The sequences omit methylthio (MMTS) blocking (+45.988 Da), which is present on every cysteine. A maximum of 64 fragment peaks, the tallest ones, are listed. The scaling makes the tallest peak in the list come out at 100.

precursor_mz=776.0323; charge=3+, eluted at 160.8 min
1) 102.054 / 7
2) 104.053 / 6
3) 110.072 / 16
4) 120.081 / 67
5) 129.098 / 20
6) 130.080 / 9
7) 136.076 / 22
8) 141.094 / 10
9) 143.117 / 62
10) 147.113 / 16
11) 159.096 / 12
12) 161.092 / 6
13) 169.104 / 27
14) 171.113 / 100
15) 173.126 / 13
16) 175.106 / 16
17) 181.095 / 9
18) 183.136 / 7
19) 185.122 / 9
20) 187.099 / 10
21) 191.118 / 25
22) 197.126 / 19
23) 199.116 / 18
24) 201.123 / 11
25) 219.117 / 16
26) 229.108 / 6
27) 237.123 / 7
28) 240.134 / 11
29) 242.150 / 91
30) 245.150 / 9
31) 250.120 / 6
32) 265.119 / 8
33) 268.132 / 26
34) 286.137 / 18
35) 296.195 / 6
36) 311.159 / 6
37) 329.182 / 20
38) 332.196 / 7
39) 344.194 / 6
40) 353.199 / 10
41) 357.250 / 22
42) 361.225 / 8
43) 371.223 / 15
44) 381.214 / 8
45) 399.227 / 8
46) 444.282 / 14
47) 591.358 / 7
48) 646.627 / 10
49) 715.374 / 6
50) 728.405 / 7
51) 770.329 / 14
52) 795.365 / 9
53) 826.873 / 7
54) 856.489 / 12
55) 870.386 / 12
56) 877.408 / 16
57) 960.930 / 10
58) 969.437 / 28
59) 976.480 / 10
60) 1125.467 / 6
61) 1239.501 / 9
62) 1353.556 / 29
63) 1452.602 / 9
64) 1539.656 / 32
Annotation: 147.113 (y1) | 357.250 (y3) | 444.282 (y4) | 591.358 (y5) | 728.405 (y6) | 877.408 (y7) | 976.480 (y8) | 1125.467 (y9) | 1239.501 (y10) | 1353.556 (y11) | 1452.602 (y12) | 1539.656 (y13) | 770.329 (y13^2+) | 826.873 (y14^2+) | 870.386 (y15^2+) | 969.437 (y17^2+) | 171.113 (b2) | 242.150 (b3) | 960.930 (y17-NH3^2+) | 143.117 (a2) | 201.123 (int(SI)) | 286.137 (int(PTS)) | 332.196 (int(IAF)) | 110.072 (Imm-H) | 120.081 (Imm-F)
Top candidate: GIAFPTSISVNNCVCHFSPLK - 99%
Modified residues: only the fixed ones; Calculated monoisotopic mass: 2325.0778 Da; Mass error: -1.2 ppm; Backbone bonds with an ion: 17 of 20; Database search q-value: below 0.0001; Source protein: Proliferation-associated protein 2G4 (PA2G4, A0A1D5P7C6); Protein positions: 73-93; Residues the ladder does not order: G1-I2, P5-T6, P19-L20

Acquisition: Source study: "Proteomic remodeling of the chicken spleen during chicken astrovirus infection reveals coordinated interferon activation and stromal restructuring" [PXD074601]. Species of origin: Gallus gallus. Peptides were generated by digestion with trypsin. The experiment used Q Exactive as its mass spectrometer.